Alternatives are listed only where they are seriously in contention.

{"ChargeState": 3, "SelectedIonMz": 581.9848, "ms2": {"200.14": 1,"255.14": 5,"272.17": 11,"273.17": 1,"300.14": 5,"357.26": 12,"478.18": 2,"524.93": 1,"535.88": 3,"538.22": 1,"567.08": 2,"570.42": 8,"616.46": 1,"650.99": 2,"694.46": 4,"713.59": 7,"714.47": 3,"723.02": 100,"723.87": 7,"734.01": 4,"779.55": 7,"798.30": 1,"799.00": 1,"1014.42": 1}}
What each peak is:
* 616.46 = y5
* 713.59 = y6
* 478.18 = y8 2+
* 535.88 = y9 2+
* 694.46 = y12 2+
* 723.02 = y13 2+
* 779.55 = y14 2+
* 300.14 = b2
* 357.26 = b3
* 272.17 = a2
* 714.47 = y6 iso1
Top candidate: WIGSETDLEPPVVK[+8.0142]R[+10.0083]
Reliability: 99%
Alternatives: n/a
Modified residues: a heavy SILAC label on K14 and a heavy SILAC label on R15 | Chemical formula: C66[13C]12H124N14[15N]6O24 | Mass error: +0.2 ppm | Backbone bonds with an ion: 7 of 14 | Protein match: Protein phosphatase 1 regulatory subunit 12A (PPP1R12A, O14974) | Species: Homo sapiens

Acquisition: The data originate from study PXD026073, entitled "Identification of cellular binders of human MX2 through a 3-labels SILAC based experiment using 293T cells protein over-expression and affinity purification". Sample organism: Homo sapiens. Recorded for this sample: strain: 293T; material: cell lysate; extract: streptavidin affinity purification. Cleavage enzyme: trypsin. Acquisition was done on LTQ Orbitrap Velos. The fragment scans are low resolution (about ±0.5 m/z).